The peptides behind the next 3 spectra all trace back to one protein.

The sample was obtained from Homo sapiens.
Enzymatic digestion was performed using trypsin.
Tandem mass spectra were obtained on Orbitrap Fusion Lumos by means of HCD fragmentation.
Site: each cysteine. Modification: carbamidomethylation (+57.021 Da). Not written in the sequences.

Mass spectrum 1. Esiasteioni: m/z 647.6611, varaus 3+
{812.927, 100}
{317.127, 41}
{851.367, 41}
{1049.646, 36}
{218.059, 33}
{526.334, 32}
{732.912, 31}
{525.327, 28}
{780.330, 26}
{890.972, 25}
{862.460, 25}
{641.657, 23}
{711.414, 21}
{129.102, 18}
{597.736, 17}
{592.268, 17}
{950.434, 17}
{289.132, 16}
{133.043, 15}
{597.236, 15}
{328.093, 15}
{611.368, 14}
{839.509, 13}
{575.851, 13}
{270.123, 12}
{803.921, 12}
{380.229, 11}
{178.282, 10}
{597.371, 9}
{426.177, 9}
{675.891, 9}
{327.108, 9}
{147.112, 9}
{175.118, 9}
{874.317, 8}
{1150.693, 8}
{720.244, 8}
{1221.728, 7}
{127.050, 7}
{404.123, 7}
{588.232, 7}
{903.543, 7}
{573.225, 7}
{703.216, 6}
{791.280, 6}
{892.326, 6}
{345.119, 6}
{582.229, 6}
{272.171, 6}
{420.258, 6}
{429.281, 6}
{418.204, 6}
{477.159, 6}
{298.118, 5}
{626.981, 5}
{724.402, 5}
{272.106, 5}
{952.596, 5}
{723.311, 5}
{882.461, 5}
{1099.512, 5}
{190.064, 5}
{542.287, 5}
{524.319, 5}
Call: CGVCNEATPIKNAPPGKK 0.99
Peak identities:
{812.927, 100} (y15++)
{317.127, 41} (b3)
{851.367, 41} (none)
{1049.646, 36} (y10)
{218.059, 33} (b2)
{526.334, 32} (y5)
{732.912, 31} (y14++)
{525.327, 28} (y10++)
{780.330, 26} (none)
{890.972, 25} (y17++)
{862.460, 25} (y16++)
{641.657, 23} (prec-H2O+++)
{711.414, 21} (y7)
{129.102, 18} (y1-H2O)
{597.736, 17} (none)
{592.268, 17} (none)
{950.434, 17} (none)
{289.132, 16} (a3)
{133.043, 15} (a1)
{597.236, 15} (none)
{328.093, 15} (none)
{611.368, 14} (y12++)
{839.509, 13} (y8)
{575.851, 13} (y11++)
{270.123, 12} (none)
{803.921, 12} (y15-H2O++)
{380.229, 11} (int. PPGK)
{178.282, 10} (none)
{597.371, 9} (y6)
{426.177, 9} (none)
{675.891, 9} (y13++)
{327.108, 9} (none)
{147.112, 9} (y1)
{175.118, 9} (none)
{874.317, 8} (b8-H2O)
{1150.693, 8} (y11)
{720.244, 8} (b6)
{1221.728, 7} (y12)
{127.050, 7} (none)
{404.123, 7} (int. CNE)
{588.232, 7} (none)
{903.543, 7} (none)
{573.225, 7} (none)
{703.216, 6} (b6-NH3)
{791.280, 6} (b7)
{892.326, 6} (b8)
{345.119, 6} (none)
{582.229, 6} (none)
{272.171, 6} (none)
{420.258, 6} (y8++)
{429.281, 6} (y4)
{418.204, 6} (none)
{477.159, 6} (b4)
{298.118, 5} (none)
{626.981, 5} (none)
{724.402, 5} (y14-NH3++)
{272.106, 5} (none)
{952.596, 5} (y9)
{723.311, 5} (none)
{882.461, 5} (y17-NH3++)
{1099.512, 5} (none)
{190.064, 5} (a2)
{542.287, 5} (y15+++)
{524.319, 5} (int. PIKNA)

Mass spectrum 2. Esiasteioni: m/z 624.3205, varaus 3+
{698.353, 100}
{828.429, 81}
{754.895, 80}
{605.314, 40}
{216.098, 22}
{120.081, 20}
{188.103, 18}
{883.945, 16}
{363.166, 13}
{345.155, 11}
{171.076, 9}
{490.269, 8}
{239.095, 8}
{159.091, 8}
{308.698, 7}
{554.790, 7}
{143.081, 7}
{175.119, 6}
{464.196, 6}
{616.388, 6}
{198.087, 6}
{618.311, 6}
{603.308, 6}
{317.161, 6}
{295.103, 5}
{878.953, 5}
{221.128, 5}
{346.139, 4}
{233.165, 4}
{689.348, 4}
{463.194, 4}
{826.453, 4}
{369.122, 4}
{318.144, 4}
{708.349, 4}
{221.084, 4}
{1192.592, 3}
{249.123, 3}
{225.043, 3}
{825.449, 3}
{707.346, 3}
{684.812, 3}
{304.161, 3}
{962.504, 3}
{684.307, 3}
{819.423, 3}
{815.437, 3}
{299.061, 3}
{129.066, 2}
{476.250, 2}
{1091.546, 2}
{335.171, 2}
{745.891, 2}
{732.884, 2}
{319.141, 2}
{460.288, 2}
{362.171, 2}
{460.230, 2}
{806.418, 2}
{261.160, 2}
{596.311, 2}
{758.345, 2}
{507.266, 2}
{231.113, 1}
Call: NTFLWTEFTDRTLAR 0.99
Peak identities:
{698.353, 100} (y11++)
{828.429, 81} (y13++)
{754.895, 80} (y12++)
{605.314, 40} (y10++)
{216.098, 22} (b2)
{120.081, 20} (imm(F))
{188.103, 18} (a2)
{883.945, 16} (none)
{363.166, 13} (b3)
{345.155, 11} (b3-H2O)
{171.076, 9} (none)
{490.269, 8} (y8++)
{239.095, 8} (none)
{159.091, 8} (imm(W))
{308.698, 7} (y5++)
{554.790, 7} (y9++)
{143.081, 7} (none)
{175.119, 6} (y1)
{464.196, 6} (none)
{616.388, 6} (y5)
{198.087, 6} (b2-H2O)
{618.311, 6} (prec-H2O+++)
{603.308, 6} (none)
{317.161, 6} (none)
{295.103, 5} (none)
{878.953, 5} (y14++)
{221.128, 5} (int. TF-CO)
{346.139, 4} (b3-NH3)
{233.165, 4} (int. FL-CO)
{689.348, 4} (y11-H2O++)
{463.194, 4} (none)
{826.453, 4} (none)
{369.122, 4} (none)
{318.144, 4} (none)
{708.349, 4} (none)
{221.084, 4} (none)
{1192.592, 3} (y10-NH3)
{249.123, 3} (int. TF)
{225.043, 3} (none)
{825.449, 3} (none)
{707.346, 3} (none)
{684.812, 3} (none)
{304.161, 3} (none)
{962.504, 3} (y8-NH3)
{684.307, 3} (none)
{819.423, 3} (y13-H2O++)
{815.437, 3} (y7-NH3)
{299.061, 3} (none)
{129.066, 2} (none)
{476.250, 2} (b4)
{1091.546, 2} (y9-NH3)
{335.171, 2} (a3)
{745.891, 2} (y12-H2O++)
{732.884, 2} (none)
{319.141, 2} (none)
{460.288, 2} (y4)
{362.171, 2} (none)
{460.230, 2} (none)
{806.418, 2} (none)
{261.160, 2} (int. FL)
{596.311, 2} (y10-H2O++)
{758.345, 2} (none)
{507.266, 2} (none)
{231.113, 1} (int. TF-H2O)

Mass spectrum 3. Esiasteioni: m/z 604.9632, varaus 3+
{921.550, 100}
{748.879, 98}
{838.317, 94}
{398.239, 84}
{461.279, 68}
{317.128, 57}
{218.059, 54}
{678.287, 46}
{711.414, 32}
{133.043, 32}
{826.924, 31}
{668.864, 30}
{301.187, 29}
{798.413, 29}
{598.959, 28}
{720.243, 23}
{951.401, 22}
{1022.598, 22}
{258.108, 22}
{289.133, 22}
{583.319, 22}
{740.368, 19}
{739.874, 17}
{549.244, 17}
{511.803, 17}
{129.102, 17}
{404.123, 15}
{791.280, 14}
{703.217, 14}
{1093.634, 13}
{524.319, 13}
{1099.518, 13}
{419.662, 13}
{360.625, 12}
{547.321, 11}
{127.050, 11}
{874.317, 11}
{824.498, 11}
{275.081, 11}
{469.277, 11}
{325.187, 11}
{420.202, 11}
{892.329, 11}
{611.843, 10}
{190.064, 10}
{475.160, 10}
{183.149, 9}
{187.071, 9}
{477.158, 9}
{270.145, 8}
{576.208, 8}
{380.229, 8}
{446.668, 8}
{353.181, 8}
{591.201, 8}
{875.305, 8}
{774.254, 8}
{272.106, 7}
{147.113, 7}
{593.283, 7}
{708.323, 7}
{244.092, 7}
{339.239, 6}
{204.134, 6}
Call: CGVCNEATPIKNAPPGK 0.99
Peak identities:
{921.550, 100} (y9)
{748.879, 98} (y14++)
{838.317, 94} (none)
{398.239, 84} (y4)
{461.279, 68} (y9++)
{317.128, 57} (b3)
{218.059, 54} (b2)
{678.287, 46} (none)
{711.414, 32} (y7)
{133.043, 32} (a1)
{826.924, 31} (y16++)
{668.864, 30} (y13++)
{301.187, 29} (y3)
{798.413, 29} (y15++)
{598.959, 28} (prec-H2O+++)
{720.243, 23} (b6)
{951.401, 22} (none)
{1022.598, 22} (y10)
{258.108, 22} (none)
{289.133, 22} (a3)
{583.319, 22} (y6)
{740.368, 19} (y14-NH3++)
{739.874, 17} (y14-H2O++)
{549.244, 17} (none)
{511.803, 17} (y10++)
{129.102, 17} (y1-H2O)
{404.123, 15} (int. CNE)
{791.280, 14} (b7)
{703.217, 14} (b6-NH3)
{1093.634, 13} (y11)
{524.319, 13} (int. PIKNA)
{1099.518, 13} (none)
{419.662, 13} (none)
{360.625, 12} (none)
{547.321, 11} (y11++)
{127.050, 11} (none)
{874.317, 11} (b8-H2O)
{824.498, 11} (y8)
{275.081, 11} (int. CN)
{469.277, 11} (y5)
{325.187, 11} (none)
{420.202, 11} (none)
{892.329, 11} (b8)
{611.843, 10} (y12++)
{190.064, 10} (a2)
{475.160, 10} (int. CNEA)
{183.149, 9} (none)
{187.071, 9} (none)
{477.158, 9} (b4)
{270.145, 8} (int. ATP)
{576.208, 8} (none)
{380.229, 8} (y4-H2O)
{446.668, 8} (none)
{353.181, 8} (none)
{591.201, 8} (b5)
{875.305, 8} (b8-NH3)
{774.254, 8} (b7-NH3)
{272.106, 7} (none)
{147.113, 7} (y1)
{593.283, 7} (none)
{708.323, 7} (b13++)
{244.092, 7} (int. NE)
{339.239, 6} (int. PIK)
{204.134, 6} (y2)

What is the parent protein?
Type 1 phosphatidylinositol 4,5-bisphosphate 4-phosphatase (PIP4P1, Q86T03).

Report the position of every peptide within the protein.
CGVCNEATPIKNAPPGK (104-120), CGVCNEATPIKNAPPGKK (104-121), NTFLWTEFTDRTLAR (179-193).

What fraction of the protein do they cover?
12% of the protein: 33 of 277 residues.